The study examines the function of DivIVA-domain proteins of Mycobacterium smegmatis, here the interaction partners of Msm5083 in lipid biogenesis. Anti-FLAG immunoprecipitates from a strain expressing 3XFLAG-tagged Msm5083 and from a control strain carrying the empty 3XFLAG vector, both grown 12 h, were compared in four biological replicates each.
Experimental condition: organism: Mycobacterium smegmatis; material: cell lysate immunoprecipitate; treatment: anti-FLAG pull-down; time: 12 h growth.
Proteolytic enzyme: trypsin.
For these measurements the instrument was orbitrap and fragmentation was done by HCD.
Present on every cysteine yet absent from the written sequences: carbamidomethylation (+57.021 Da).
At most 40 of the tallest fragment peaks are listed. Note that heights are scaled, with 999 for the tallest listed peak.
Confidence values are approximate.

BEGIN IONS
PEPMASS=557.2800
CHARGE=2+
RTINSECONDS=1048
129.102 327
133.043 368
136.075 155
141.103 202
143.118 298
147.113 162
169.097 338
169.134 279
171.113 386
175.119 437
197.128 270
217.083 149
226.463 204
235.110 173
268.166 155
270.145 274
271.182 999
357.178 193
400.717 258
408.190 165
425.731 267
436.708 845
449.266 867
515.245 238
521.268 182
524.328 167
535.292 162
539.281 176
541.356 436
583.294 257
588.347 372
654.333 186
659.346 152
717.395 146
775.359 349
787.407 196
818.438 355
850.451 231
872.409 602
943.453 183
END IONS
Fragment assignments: 143.12 -> a2+, 171.11 -> b2+, 175.12 -> y1+, 268.17 -> internal VAP, 357.18 -> internal GELG, 436.71 -> y8++, 775.36 -> y7+, 872.41 -> y8+, 943.45 -> y9+
Call: AVAPGELGEDR
Match confidence: 80%
Other contenders: another sequence or form 20%
Neutral mass: 1112.545 Da